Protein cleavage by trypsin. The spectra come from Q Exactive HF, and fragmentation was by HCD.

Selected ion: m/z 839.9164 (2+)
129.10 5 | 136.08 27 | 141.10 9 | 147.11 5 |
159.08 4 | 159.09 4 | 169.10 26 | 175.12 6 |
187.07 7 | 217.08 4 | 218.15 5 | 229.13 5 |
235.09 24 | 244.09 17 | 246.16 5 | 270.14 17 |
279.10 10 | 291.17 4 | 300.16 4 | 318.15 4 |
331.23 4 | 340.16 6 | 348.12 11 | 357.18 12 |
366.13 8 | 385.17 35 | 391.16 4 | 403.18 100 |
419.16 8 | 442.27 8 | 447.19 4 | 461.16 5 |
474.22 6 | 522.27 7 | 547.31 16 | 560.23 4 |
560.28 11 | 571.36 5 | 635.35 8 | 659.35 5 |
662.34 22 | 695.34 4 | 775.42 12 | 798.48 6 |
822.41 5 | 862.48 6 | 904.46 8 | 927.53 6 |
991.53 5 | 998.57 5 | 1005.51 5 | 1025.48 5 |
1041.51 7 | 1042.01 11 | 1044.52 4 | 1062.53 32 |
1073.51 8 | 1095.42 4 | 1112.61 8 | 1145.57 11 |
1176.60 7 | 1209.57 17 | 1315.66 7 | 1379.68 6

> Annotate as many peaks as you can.
147.11: y1 +K, 218.15: y2 +A, 331.23: y3 +L, 547.31: y5 +SE, 662.34: y6 +N[Deamidated], 775.42: y7 +L, 904.46: y8 +E, 1005.51: y9 +T, 1062.53: y10 +G, 1209.57: y11 +M[Oxidation], 1379.68: y13 +GI, 187.07: b2 +GE, 300.16: b3 +L, 357.18: b4 +G, 129.10: y1-H2O, 442.27: y4-H2O, 1044.52: y10-H2O, 1145.57: y11-CH4SO, 159.08: a2, 318.15: internal-GIM[Oxidation]

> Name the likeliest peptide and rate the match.
GELGIM[Oxidation]GTELN[Deamidated]SELAK
Chance of being right: 99%

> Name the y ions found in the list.
y1, y2, y3, y5, y6, y7, y8, y9, y10, y11 and y13.

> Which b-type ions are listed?
b2, b3 and b4.

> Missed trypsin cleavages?
No missed cleavages.